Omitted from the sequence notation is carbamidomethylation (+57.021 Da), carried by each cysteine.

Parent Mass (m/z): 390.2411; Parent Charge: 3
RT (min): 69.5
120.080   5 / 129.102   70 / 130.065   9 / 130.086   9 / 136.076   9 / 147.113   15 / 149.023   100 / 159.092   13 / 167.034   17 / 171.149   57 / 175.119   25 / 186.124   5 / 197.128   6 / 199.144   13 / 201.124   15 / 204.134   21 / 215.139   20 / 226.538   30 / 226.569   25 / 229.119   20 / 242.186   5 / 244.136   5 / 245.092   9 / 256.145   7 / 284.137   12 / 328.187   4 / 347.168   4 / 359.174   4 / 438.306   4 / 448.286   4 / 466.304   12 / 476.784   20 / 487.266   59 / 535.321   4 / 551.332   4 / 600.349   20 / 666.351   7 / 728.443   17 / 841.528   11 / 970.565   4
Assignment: VVEIKLPWGK
Confidence: 0.99
Mods: none; Chemical formula: C57H93N13O13; Share of listed intensity explained: 50%; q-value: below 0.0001; Protein: Serine-pyruvate aminotransferase/archaeal aspartate aminotransferase (Ferpe_0342, H9UAE0); Species: Fervidobacterium pennivorans; Neutral mass: 1167.701 Da; Peptide ends: one end was not made by the enzyme
Labelled peaks:
y1-18	129.102
y4	487.266
a2	171.149
y2	204.134
y5	600.349
y8-18(2+)	476.784
y6	728.443
y1	147.113
b2	199.144
Imm-W	159.092
y7	841.528
y1-17	130.086
y4(2+)	244.136
y2-18	186.124
y9(2+)	535.321
y8	970.565
b3	328.187

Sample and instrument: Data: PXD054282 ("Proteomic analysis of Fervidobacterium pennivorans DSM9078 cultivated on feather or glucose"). Source organism: Fervidobacterium pennivorans DSM 9078. Conditions of this sample: strain: DSM 9078; genome: CP003260. Digestion of the proteins employed trypsin. Instrument of acquisition: Orbitrap Exploris 480.